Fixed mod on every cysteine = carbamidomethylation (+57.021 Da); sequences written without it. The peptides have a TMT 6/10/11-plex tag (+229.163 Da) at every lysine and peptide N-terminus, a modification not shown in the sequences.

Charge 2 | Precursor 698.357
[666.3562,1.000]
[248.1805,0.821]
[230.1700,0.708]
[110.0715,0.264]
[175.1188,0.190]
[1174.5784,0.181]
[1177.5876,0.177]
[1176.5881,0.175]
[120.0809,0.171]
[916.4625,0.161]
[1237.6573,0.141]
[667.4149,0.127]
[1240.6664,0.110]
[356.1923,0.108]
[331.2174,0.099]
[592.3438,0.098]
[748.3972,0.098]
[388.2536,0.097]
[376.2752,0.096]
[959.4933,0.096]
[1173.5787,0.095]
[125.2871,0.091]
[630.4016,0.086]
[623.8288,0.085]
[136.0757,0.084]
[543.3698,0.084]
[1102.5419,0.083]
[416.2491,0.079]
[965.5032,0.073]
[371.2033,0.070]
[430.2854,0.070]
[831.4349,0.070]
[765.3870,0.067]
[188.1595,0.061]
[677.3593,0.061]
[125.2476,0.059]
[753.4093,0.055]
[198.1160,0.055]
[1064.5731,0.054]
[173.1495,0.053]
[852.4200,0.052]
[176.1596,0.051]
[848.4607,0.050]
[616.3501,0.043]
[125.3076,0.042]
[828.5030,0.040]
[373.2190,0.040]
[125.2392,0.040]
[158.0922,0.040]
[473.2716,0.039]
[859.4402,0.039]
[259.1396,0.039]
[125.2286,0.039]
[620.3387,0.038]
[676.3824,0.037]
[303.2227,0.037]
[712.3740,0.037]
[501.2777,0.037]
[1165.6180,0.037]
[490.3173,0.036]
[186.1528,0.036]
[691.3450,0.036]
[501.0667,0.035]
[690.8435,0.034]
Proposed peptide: WGFGAM[Oxidation]QPTR
Match confidence: 0.99
Modifications: oxidation on M6; Matched intensity: 46%; Order not fixed by the main ion series: P8-T9
Peak annotations: 666.3562: parent-CH4SO++ | 230.1700: intact tag | 175.1188: y1+ | 120.0809: imm(F) | 916.4625: y9-CH4SO+ | 356.1923: y3-NH3+ | 592.3438: a3+ | 748.3972: b5+ | 388.2536: a1+ | 959.4933: b7-CH4SO+ | 1102.5419: b8-H2O+ | 416.2491: b1+ | 831.4349: b6-CH4SO+ | 677.3593: b4+ | 373.2190: y3+ | 158.0922: y1-NH3+ | 473.2716: b2+ | 859.4402: y8-CH4SO+ | 259.1396: y2-NH3+ | 620.3387: b3+ | 712.3740: y7-CH4SO+ | 501.2777: y4+

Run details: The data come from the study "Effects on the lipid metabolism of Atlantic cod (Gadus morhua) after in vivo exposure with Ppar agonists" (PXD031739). The sample analysed here came from Gadus morhua. Conditions of this sample: material: liver. The protein sample was treated with trypsin for digestion. Fragmentation was carried out by HCD, with Q Exactive as the instrument.